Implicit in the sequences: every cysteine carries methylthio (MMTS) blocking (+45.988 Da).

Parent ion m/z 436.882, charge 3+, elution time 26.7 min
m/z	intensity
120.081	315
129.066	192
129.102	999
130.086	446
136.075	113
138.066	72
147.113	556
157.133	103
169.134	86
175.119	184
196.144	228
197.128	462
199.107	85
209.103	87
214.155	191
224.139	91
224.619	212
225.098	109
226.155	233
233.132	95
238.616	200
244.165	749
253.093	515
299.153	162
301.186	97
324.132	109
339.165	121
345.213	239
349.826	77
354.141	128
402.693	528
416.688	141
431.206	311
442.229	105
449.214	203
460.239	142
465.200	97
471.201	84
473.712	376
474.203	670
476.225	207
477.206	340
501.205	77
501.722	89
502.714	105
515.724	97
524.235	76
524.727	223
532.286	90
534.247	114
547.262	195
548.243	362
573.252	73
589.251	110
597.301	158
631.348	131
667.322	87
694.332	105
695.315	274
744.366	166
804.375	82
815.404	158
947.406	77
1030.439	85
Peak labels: 129.10 y1-H2O, 244.17 y2, 474.20 b8-NH3^2, 147.11 y1, 253.09 int. DH, 130.09 y1-NH3, 473.71 b8-H2O^2, 548.24 b5-NH3, 477.21 b4-NH3, 120.08 Imm-F, 431.21 parent-NH3^3, 695.32 b6-NH3, 345.21 y3, 226.16 y2-H2O, 524.73 b9-NH3^2, 476.23 b4-H2O, 238.62 b4-H2O^2, 547.26 b5-H2O, 214.16 a2, 744.37 y6, 299.15 y5^2, 597.30 y5, 815.40 y7, 460.24 y4, 416.69 b7-NH3^2, 354.14 int. HDT, 339.17 b3-H2O, 534.25 y9^2, 324.13 int. DHA, 225.10 int. DH-CO, 694.33 b6-H2O, 442.23 y4-H2O, 224.14 b2-H2O, 209.10 int. HA, 199.11 int. TP, 471.20 int. DHAF, 947.41 b8-NH3, 501.21 int. FHDT, 524.24 b9-H2O^2, 573.25 b10-NH3^2
Best candidate: QIDHAFHDTPK [firm, 99%]
Modifications: none
Formula: C58H85N17O18
Calculated monoisotopic mass: 1307.6258 Da
Share of listed intensity explained: 73%
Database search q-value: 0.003
Species: Marchantia polymorpha
Precursor neutral mass: 1307.624 Da
Order not shown by the fragments: Q1-I2, D3-H4

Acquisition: Species: Marchantia polymorpha. Proteolysis: trypsin. Instrument: Orbitrap Exploris 480, HCD.